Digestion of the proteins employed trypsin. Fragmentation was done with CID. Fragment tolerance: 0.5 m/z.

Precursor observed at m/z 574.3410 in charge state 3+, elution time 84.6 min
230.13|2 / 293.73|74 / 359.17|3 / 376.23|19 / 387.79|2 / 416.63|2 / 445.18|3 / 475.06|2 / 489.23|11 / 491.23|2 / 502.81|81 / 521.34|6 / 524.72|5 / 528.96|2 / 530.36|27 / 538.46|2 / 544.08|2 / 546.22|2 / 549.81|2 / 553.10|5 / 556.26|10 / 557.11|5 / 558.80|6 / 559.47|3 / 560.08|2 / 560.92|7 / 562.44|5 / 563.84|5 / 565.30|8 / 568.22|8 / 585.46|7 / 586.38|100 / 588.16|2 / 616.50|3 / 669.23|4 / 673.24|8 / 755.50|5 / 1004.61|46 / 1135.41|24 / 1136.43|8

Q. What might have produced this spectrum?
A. [TMT6plex]-LVNIYDGMPLK[TMT6plex]
Certainty: secure

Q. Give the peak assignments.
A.
* 293.73 = y3(2+)
* 376.23 = y1
* 387.79 = y5(2+)
* 416.63 = b5(2+)
* 445.18 = y6(2+)
* 489.23 = y2
* 502.81 = b7(2+)
* 556.26 = b3
* 557.11 = b3 isotope
* 586.38 = y3
* 669.23 = b4
* 673.24 = b10(2+)
* 1004.61 = b7
* 1135.41 = b8
* 1136.43 = b8 isotope

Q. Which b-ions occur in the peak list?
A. b3, b4, b5, b7, b8 and b10.

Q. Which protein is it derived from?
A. Exostosin-like 2 (Extl2, Q9ES89), residues 300 to 310.